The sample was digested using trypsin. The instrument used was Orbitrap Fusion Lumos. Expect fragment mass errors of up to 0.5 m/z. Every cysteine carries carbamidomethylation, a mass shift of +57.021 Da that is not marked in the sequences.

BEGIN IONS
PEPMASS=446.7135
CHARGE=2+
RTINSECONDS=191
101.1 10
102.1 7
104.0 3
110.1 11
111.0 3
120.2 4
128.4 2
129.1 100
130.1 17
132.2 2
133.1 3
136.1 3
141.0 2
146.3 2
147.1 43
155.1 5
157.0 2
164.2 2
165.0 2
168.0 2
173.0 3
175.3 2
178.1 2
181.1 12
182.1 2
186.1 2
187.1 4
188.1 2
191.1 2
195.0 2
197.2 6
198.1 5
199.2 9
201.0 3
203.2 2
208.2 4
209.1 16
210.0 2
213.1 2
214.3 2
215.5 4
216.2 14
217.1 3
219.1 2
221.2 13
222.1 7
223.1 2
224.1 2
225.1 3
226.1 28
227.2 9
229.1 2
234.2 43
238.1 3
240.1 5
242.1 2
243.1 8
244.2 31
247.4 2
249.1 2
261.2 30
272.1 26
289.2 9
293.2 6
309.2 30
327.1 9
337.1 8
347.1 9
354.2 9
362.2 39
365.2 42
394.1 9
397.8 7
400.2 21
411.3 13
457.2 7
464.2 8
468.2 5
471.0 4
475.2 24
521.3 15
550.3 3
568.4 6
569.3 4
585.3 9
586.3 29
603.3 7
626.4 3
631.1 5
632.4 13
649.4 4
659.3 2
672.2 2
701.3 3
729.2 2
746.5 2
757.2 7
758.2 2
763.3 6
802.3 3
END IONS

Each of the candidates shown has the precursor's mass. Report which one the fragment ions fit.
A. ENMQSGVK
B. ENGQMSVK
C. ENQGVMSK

Final answer: C, ENQGVMSK. Number of matched b and y ions: 5 for A, 6 for B and 11 for C.

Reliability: 99%
Assignments: 147.1 (y1 +K), 234.2 (y2 +S), 365.2 (y3 +M), 464.2 (y4 +V), 521.3 (y5 +G), 261.2 (y5^2+), 649.4 (y6 +Q), 763.3 (y7 +N), 244.2 (b2 +EN), 129.1 (y1-H2O), 347.1 (y3-H2O), 632.4 (y6-NH3), 226.1 (b2-H2O), 354.2 (b3-H2O), 729.2 (b7-NH3), 216.2 (a2 or y2-H2O), 104.0 (imm M)